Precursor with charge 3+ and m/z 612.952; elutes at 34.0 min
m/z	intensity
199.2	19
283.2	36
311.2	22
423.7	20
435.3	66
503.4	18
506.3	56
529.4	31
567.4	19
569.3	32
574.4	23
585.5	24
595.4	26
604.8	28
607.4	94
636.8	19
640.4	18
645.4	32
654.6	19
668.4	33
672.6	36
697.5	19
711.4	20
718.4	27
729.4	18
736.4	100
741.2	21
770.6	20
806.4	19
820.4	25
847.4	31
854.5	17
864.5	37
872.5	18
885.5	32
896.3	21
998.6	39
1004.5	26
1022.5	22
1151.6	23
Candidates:
#1 YFEEVFGTQETAPYR - very high
Modified residues: none
Elemental formula: C85H117N19O27
Monoisotopic mass: 1835.8366 Da
Intensity explained: 52%
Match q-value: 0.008
Neutral mass: 1835.834 Da
Peak labels:
283.2,a2
311.2,b2
435.3,y3
506.3,y4
569.3,b4
585.5,y10^2+
607.4,y5
640.4,a5
668.4,b5
718.4,y6-18
736.4,y6
864.5,y7
872.5,b7
1004.5,y9-18
1022.5,y9
1151.6,y10-18

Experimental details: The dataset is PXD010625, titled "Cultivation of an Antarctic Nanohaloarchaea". Experimental condition: run type: fraction series; organism: Candidatus Nanohaloarchaeum antarcticus with Halorubrum lacusprofundi (enrichment co-culture); material: cells (whole cell protein extract); extract: SDS-PAGE gel slice, in-gel trypsin digest; fraction: gel slice below 52 kDa. The enzyme used for digestion was trypsin. Recorded on Orbitrap Fusion Lumos. MS2 resolution: low (0.5 m/z tolerance).